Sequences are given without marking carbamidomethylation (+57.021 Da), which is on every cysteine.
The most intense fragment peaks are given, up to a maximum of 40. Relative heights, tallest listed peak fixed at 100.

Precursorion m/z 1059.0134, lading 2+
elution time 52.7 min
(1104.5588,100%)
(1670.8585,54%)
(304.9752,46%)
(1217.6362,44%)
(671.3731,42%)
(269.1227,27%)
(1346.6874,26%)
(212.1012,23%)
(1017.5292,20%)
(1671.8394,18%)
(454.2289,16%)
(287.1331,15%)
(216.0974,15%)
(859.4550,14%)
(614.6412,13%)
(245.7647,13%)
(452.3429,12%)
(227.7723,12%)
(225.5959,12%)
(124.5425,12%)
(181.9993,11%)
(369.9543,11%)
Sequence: GTQCPNLEISSATSPASLQR - 0.90
Explained intensity: 69%; From protein: GATA-type zinc finger protein 1 (Zglp1, Q1WG82); Measured neutral mass: 2116.012 Da
Peak identities:
(1104.5588,100%) y11
(1670.8585,54%) y16
(304.9752,46%) unknown
(1217.6362,44%) y12
(671.3731,42%) y6
(269.1227,27%) b3-H2O
(1346.6874,26%) y13
(212.1012,23%) int. PN
(1017.5292,20%) y10
(1671.8394,18%) unknown
(454.2289,16%) int. PNLE
(287.1331,15%) b3
(216.0974,15%) unknown
(859.4550,14%) y8
(614.6412,13%) unknown
(245.7647,13%) unknown
(452.3429,12%) unknown
(227.7723,12%) unknown
(225.5959,12%) unknown
(124.5425,12%) unknown
(181.9993,11%) unknown
(369.9543,11%) unknown

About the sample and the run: Origin (species): Mus musculus. Conditions of this sample: material: male germ cells; fraction: fraction 3. The digestion used trypsin. MS2 spectra: HCD, acquired on Q Exactive HF.